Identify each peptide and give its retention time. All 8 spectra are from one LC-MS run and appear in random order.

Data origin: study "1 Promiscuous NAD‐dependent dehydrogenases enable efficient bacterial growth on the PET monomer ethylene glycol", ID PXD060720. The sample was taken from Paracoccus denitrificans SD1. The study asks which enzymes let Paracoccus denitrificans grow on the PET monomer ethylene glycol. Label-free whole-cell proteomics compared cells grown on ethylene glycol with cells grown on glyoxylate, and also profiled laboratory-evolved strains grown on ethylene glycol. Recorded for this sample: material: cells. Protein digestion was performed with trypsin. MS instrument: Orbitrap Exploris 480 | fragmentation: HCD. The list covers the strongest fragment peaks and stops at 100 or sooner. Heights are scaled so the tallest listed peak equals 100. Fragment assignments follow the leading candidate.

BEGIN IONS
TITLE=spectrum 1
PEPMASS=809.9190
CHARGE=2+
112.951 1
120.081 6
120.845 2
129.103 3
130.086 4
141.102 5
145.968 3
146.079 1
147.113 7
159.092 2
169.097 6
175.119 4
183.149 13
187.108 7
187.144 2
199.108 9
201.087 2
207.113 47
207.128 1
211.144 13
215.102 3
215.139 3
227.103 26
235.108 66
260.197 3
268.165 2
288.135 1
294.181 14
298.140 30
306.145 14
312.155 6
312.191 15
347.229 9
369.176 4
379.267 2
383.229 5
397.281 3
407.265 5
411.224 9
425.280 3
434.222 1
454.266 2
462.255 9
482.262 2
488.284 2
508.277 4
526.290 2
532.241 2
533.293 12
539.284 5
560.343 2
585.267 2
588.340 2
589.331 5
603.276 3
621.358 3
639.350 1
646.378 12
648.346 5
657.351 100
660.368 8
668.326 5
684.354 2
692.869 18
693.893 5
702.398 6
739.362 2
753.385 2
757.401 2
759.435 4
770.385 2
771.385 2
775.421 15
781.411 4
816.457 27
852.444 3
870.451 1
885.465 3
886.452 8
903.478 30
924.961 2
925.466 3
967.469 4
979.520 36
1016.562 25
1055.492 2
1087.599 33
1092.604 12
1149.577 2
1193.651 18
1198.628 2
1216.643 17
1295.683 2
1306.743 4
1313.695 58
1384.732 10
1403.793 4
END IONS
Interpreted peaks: 147.11: y1 +K, 260.20: y2 +L, 347.23: y3 +S, 462.26: y4 +D, 533.29: y5 +A, 646.38: y6 +L, 775.42: y7 +E, 903.48: y8 +Q, 1016.56: y9 +L, 1087.60: y10 +A, 1216.64: y11 +E, 1313.70: y12 +P, 657.35: y12++, 1384.73: y13 +A, 692.87: y13++, 235.11: b2 +SF, 306.15: b3 +A, 532.24: b5 +PE, 603.28: b6 +A, 129.10: y1-H2O, 130.09: y1-NH3, 757.40: y7-H2O, 885.47: y8-H2O, 886.45: y8-NH3, 1198.63: y11-H2O, 1295.68: y12-H2O, 648.35: y12-H2O++, 684.35: y13-NH3++, 288.14: b3-H2O, 585.27: b6-H2O, 207.11: a2, 141.10: internal-AP-CO, 169.10: internal-AP, 199.11: internal-PE-CO, 201.09: internal-EA, 227.10: internal-PE, 298.14: internal-APE, 369.18: internal-APEA, 411.22: internal-PEAL, 539.28: internal-PEALQ, 668.33: internal-PEALQE, 120.08: immonium F
Peptide matches:
- SFAPEALQELADSLK	very strong, 99%
RT (min): 100.7

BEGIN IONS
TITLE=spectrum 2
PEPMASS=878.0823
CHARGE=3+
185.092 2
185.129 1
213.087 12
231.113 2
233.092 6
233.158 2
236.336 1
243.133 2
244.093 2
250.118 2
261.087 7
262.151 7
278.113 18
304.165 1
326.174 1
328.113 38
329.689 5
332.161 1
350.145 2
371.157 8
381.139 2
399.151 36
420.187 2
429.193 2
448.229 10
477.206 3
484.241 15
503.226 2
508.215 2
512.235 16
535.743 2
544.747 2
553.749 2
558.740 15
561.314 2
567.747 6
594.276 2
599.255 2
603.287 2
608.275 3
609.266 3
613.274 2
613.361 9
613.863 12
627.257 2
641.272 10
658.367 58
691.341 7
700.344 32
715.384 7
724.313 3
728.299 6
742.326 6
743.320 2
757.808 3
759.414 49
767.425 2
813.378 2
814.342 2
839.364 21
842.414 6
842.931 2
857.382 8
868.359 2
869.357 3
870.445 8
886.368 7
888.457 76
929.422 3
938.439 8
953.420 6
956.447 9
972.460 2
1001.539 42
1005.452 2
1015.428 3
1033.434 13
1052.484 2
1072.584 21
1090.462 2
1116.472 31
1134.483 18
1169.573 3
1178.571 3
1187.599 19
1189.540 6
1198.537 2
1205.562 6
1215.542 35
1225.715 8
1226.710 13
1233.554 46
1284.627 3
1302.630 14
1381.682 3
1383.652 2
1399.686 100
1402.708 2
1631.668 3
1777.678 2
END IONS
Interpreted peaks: 262.15: y2 +SR, 448.23: y3 +W, 561.31: y4 +I, 658.37: y5 +P, 329.69: y5++, 759.41: y6 +T, 888.46: y7 +E, 1001.54: y8 +L, 1072.58: y9 +A, 1187.60: y10 +D, 1302.63: y11 +D, 1399.69: y12 +P, 700.34: y12++, 278.11: b2 +YN, 627.26: b5 +PDH, 728.30: b6 +T, 886.37: b8 +GT, 1033.43: b9 +F, 1134.48: b10 +T, 567.75: b10++, 1233.55: b11 +V, 870.45: y7-H2O, 1284.63: y11-H2O, 1381.68: y12-H2O, 691.34: y12-H2O++, 261.09: b2-NH3, 868.36: b8-H2O, 1015.43: b9-H2O, 508.22: b9-H2O++, 1116.47: b10-H2O, 558.74: b10-H2O++, 1215.54: b11-H2O, 608.28: b11-H2O++, 250.12: a2, 599.26: a5, 1205.56: a11, 185.09: internal-PD-CO, 185.13: internal-AL, 213.09: internal-PD, 243.13: internal-LE, 328.11: internal-PDD, 350.15: internal-PDH, 399.15: internal-PDDA, 512.24: internal-PDDAL, 609.27: internal-PDHTGT, 641.27: internal-PDDALE
Peptide matches:
- YNPDHTGTFTVPDDALETPIWSR	very strong, 99%
RT (min): 80.6

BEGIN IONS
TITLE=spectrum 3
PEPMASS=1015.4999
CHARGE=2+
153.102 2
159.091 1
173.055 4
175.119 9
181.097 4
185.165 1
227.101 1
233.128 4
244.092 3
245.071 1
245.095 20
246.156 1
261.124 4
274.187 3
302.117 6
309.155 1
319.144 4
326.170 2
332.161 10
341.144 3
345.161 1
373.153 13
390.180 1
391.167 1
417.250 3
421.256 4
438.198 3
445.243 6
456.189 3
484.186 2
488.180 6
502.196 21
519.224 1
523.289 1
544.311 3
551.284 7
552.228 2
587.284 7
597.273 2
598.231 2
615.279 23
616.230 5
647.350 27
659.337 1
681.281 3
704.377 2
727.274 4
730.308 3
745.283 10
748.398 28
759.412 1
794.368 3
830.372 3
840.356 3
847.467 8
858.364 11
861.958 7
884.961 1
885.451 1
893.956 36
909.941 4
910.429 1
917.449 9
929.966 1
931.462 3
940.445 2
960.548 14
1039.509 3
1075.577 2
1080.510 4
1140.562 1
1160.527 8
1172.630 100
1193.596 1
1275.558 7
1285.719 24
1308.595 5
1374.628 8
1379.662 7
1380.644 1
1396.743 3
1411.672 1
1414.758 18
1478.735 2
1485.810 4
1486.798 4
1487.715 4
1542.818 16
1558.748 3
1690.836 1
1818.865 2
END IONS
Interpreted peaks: 175.12: y1 +R, 274.19: y2 +V, 421.26: y3 +F, 647.35: y5 +PE, 748.40: y6 +T, 847.47: y7 +V, 960.55: y8 +L, 1075.58: y9 +D, 1172.63: y10 +P, 1285.72: y11 +L, 1414.76: y12 +E, 1542.82: y14 +GA, 893.96: y16++ +PM[+15.9949], 173.06: b2 +DG, 244.09: b3 +A, 341.14: b4 +P, 488.18: b5 +M[+15.9949], 745.28: b8 +GAE, 858.36: b9 +L, 1396.74: y12-H2O, 861.96: y16-CH4SO++, 598.23: b7-H2O, 681.28: b8-CH4SO, 727.27: b8-H2O, 794.37: b9-CH4SO, 840.36: b9-H2O, 830.37: a9, 227.10: internal-PE, 245.10: internal-PM[+15.9949], 302.12: internal-PM[+15.9949]G, 326.17: internal-LPD, 373.15: internal-GAPM[+15.9949], 502.20: internal-PM[+15.9949]GAE, 615.28: internal-PM[+15.9949]GAEL
Peptide matches:
- DGAPM[+15.9949]GAELPDLVTPEFVR	very strong, 99%
Further peaks fit a co-eluting peptide: VGLGPEVADLYPAELSGGMR [z=2] - 917.45: y9, 1080.51: y10, 1193.60: y11, 1379.66: y13, 1478.74: y14
RT (min): 86.5

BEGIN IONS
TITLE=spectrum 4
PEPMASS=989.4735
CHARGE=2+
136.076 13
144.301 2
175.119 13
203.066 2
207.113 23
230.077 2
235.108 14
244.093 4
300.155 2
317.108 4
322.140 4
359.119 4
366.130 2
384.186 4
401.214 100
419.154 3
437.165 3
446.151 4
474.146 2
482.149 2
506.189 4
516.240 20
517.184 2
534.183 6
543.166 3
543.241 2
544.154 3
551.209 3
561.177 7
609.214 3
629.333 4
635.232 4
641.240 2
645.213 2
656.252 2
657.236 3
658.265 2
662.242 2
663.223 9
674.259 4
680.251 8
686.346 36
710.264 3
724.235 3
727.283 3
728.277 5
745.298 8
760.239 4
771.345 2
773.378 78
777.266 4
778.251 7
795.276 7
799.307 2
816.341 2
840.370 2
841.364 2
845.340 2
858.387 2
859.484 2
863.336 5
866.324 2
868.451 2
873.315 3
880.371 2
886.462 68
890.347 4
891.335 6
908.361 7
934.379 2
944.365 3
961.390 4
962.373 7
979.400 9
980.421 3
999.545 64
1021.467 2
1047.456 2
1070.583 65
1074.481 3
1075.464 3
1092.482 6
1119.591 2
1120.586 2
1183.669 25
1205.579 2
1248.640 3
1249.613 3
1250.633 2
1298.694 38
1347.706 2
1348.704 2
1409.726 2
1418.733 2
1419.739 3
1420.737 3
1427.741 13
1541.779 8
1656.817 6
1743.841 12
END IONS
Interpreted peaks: 175.12: y1 +R, 401.21: y3 +PE, 516.24: y4 +D, 686.35: y6 +GI, 773.38: y7 +S, 886.46: y8 +L, 999.55: y9 +L, 1070.58: y10 +A, 1183.67: y11 +L, 1298.69: y12 +D, 1427.74: y13 +E, 1541.78: y14 +N, 1656.82: y15 +D, 1743.84: y16 +S, 235.11: b2 +AY, 322.14: b3 +S, 437.17: b4 +D, 551.21: b5 +N, 680.25: b6 +E, 795.28: b7 +D, 908.36: b8 +L, 979.40: b9 +A, 1092.48: b10 +L, 384.19: y3-NH3, 868.45: y8-H2O, 1409.73: y13-H2O, 419.15: b4-H2O, 534.18: b5-NH3, 662.24: b6-H2O, 663.22: b6-NH3, 777.27: b7-H2O, 778.25: b7-NH3, 890.35: b8-H2O, 891.34: b8-NH3, 961.39: b9-H2O, 962.37: b9-NH3, 1074.48: b10-H2O, 1075.46: b10-NH3, 207.11: a2, 880.37: a8, 203.07: internal-SD, 230.08: internal-DN, 244.09: internal-NE, 300.16: internal-DLA, 317.11: internal-SDN, 359.12: internal-DNE, 366.13: internal-YSD, 446.15: internal-SDNE, 474.15: internal-DNED, 136.08: immonium Y
Peptide matches:
- AYSDNEDLALLSGIDPER	very strong, 99%
RT (min): 80.3

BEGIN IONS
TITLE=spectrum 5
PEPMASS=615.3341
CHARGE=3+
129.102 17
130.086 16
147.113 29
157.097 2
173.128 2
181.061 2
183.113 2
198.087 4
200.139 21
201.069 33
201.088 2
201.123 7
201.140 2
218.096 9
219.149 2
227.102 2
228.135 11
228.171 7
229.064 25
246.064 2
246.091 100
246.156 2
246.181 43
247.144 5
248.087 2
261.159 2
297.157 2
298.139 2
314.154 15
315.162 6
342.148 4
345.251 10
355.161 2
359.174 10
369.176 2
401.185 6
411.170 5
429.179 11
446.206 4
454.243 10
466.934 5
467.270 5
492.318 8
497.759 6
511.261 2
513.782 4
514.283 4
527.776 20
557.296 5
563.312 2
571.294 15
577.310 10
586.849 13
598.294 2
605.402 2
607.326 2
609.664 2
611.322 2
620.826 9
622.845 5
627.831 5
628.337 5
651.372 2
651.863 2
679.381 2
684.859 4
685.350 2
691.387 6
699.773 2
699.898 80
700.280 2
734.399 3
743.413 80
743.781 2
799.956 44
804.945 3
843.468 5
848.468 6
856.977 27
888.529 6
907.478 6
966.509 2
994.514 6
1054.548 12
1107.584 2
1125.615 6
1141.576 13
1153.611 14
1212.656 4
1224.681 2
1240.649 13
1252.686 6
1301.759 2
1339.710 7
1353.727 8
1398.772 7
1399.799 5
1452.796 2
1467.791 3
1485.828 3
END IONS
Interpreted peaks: 147.11: y1 +K, 246.18: y2 +V, 345.25: y3 +V, 173.13: y3++, 492.32: y4 +F, 605.40: y5 +L, 888.53: y7 +PW, 586.85: y9++ +QR, 651.37: y10++ +E, 699.90: y11++ +P, 1485.83: y12 +S, 743.41: y12++, 799.96: y13++ +I, 856.98: y14++ +N, 246.09: b2 +MN, 359.17: b3 +I, 446.21: b4 +S, 129.10: y1-H2O, 130.09: y1-NH3, 228.17: y2-H2O, 691.39: y11-NH3++, 848.47: y14-NH3++, 229.06: b2-NH3, 342.15: b3-NH3, 429.18: b4-NH3, 218.10: a2, 609.66: precursor-NH3+++, 183.11: internal-IS-H2O, 200.14: internal-NI-CO, 201.12: internal-IS, 219.15: internal-FV-CO, 227.10: internal-PE, 228.14: internal-NI, 247.14: internal-FV, 261.16: internal-LF, 355.16: internal-PEQ, 511.26: internal-PEQR
Peptide matches:
- MNISPEQRPWLFVVK	very strong, 99%
RT (min): 80.5

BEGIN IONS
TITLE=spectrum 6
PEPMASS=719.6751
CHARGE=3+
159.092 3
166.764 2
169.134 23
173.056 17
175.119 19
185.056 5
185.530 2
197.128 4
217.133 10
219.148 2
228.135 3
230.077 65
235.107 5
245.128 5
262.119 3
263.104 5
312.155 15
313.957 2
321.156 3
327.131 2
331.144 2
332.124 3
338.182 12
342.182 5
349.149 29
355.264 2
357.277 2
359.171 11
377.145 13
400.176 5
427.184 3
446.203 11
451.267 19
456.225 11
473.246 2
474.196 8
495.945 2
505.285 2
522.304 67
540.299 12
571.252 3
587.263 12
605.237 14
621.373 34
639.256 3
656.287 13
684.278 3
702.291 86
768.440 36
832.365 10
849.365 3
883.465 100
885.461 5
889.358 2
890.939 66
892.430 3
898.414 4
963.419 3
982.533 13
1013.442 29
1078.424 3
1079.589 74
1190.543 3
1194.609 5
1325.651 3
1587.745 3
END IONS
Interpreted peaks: 175.12: y1 +R, 338.18: y2 +Y, 451.27: y3 +L, 522.30: y4 +A, 621.37: y5 +V, 768.44: y6 +F, 883.47: y7 +D, 982.53: y8 +V, 1079.59: y9 +P, 540.30: y9++, 1194.61: y10 +D, 1325.65: y11 +M, 890.94: y15++, 173.06: b2 +DG, 230.08: b3 +G, 377.15: b4 +F, 474.20: b5 +P, 571.25: b6 +P, 832.37: b8 +FN, 1078.42: b10 +MD, 321.16: y2-NH3, 349.15: a4, 446.20: a5, 169.13: internal-PV-CO, 197.13: internal-PV, 217.13: internal-FP-CO, 235.11: internal-DF-CO, 245.13: internal-FP, 262.12: internal-FN, 263.10: internal-DF, 312.16: internal-DPV, 342.18: internal-FPP, 359.17: internal-PFN, 427.18: internal-DPVD, 456.23: internal-PPFN, 587.26: internal-PPFNM, 605.24: internal-PFNMD, 702.29: internal-PPFNMD
Peptide matches:
- DGGFPPFNMDPVDFVALYR	very strong, 99%
RT (min): 113.6

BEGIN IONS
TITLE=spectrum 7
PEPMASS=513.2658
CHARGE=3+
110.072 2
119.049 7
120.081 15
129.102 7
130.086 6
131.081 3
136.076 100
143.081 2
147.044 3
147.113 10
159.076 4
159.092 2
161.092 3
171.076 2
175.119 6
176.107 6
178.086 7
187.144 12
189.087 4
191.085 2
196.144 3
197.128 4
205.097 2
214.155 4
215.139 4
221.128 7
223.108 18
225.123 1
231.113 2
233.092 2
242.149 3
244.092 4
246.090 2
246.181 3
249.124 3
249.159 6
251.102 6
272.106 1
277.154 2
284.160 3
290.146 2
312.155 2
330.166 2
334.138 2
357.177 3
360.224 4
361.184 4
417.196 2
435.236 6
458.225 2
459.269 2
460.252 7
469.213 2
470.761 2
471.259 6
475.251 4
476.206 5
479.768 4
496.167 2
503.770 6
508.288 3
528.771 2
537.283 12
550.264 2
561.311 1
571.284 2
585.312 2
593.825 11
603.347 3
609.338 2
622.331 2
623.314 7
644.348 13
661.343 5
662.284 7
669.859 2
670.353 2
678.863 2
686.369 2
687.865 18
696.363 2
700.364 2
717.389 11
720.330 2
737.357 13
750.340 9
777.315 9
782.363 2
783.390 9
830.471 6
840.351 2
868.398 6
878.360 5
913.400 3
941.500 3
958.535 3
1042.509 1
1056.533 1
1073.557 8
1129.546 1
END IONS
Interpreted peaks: 147.11: y1 +K, 246.18: y2 +V, 360.22: y3 +N, 475.25: y4 +D, 603.35: y5 +K, 717.39: y6 +N, 830.47: y7 +I, 958.54: y8 +Q, 479.77: y8++, 1073.56: y9 +D, 537.28: y9++, 593.83: y10++ +L, 644.35: y11++ +T, 687.87: y12++ +S, 251.10: b2 +YS, 129.10: y1-H2O, 130.09: y1-NH3, 458.23: y4-NH3, 700.36: y6-NH3, 941.50: y8-NH3, 470.76: y8-H2O++, 471.26: y8-NH3++, 1056.53: y9-NH3, 528.77: y9-NH3++, 585.31: y10-NH3++, 678.86: y12-H2O++, 233.09: b2-H2O, 334.14: b3-H2O, 223.11: a2, 161.09: internal-ST-CO, 171.08: internal-ST-H2O, 187.14: internal-TL-CO, 189.09: internal-ST, 197.13: internal-TL-H2O, 214.16: internal-QI-CO, 215.14: internal-TL, 242.15: internal-QI, 244.09: internal-DQ, 312.16: internal-TLD-H2O, 330.17: internal-TLD, 357.18: internal-LDQ, 417.20: internal-STLD, 136.08: immonium Y
Peptide matches:
- YSTLDQINKDNVK	very strong, 99%
Further peaks fit a co-eluting peptide: LYAEDPYR [z=2] - 175.12: y1, 277.15: b2, 435.24: y3, 550.26: y4, 750.34: y6, 913.40: y7
RT (min): 27.7

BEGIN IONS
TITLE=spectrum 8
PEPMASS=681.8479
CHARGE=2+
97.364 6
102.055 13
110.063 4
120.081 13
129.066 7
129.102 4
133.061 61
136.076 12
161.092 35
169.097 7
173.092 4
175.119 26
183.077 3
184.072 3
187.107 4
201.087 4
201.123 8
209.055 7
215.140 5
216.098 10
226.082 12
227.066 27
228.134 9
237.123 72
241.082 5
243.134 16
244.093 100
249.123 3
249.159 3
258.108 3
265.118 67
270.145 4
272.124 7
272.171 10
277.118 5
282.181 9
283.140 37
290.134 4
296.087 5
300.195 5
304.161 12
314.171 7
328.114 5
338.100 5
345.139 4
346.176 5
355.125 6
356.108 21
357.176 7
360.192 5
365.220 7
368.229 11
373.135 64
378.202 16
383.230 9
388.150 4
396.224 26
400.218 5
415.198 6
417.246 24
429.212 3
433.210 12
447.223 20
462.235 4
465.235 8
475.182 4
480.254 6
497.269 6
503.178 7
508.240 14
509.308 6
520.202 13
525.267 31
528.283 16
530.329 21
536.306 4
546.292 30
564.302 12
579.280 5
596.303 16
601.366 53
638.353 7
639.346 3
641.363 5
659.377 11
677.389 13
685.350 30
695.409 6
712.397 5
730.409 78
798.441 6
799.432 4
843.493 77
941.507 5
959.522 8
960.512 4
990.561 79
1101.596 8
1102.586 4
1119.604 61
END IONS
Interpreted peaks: 175.12: y1 +R, 304.16: y2 +E, 417.25: y3 +I, 530.33: y4 +I, 601.37: y5 +A, 730.41: y6 +E, 843.49: y7 +L, 990.56: y8 +F, 1119.60: y9 +E, 244.09: b2 +DQ, 373.14: b3 +E, 520.20: b4 +F, 400.22: y3-NH3, 712.40: y6-H2O, 1101.60: y9-H2O, 1102.59: y9-NH3, 226.08: b2-H2O, 227.07: b2-NH3, 355.13: b3-H2O, 356.11: b3-NH3, 503.18: b4-NH3, 216.10: a2, 345.14: a3, 173.09: internal-EA-CO, 183.08: internal-EA-H2O, 201.09: internal-EA, 215.14: internal-LE-CO, 243.13: internal-LE, 249.12: internal-EF-CO, 258.11: internal-QE, 277.12: internal-EF, 314.17: internal-LEA, 102.06: immonium E, 120.08: immonium F
Peptide matches:
- DQEFLEAIIER	very strong, 99%
RT (min): 84.8